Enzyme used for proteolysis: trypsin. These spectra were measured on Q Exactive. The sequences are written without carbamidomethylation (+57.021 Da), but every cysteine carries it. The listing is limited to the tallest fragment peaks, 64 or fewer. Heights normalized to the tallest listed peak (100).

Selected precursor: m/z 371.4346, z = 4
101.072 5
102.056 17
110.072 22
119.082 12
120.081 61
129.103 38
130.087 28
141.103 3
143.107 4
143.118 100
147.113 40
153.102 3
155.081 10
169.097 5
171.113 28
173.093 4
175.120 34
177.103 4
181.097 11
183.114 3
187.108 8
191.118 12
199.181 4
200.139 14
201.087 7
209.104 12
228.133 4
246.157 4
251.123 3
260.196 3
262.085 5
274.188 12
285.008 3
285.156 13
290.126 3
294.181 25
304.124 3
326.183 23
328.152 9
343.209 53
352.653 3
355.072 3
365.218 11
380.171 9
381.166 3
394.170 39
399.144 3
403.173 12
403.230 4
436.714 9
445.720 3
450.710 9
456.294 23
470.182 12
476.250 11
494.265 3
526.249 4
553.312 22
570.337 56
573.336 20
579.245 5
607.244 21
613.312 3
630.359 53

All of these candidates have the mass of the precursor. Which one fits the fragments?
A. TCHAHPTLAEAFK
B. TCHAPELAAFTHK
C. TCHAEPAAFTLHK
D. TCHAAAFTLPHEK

Selected: A, TCHAHPTLAEAFK. Matched b and y ions per candidate: 12 for A, 4 for B, 4 for C and 5 for D.

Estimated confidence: 99%
Ion assignments:
imm. E: 102.056
imm. H: 110.072
imm. F: 120.081
y1-H2O: 129.103
y1-NH3: 130.087
y1: 147.113
y3++: 183.114
b2: 262.085
y2: 294.181
b5++: 304.124
b6++: 352.653
y3: 365.218
b7-H2O++: 394.170
b3: 399.144
b7++: 403.173
b8-H2O++: 450.710
b4: 470.182
y4-H2O: 476.250
y4: 494.265
a5: 579.245
b5: 607.244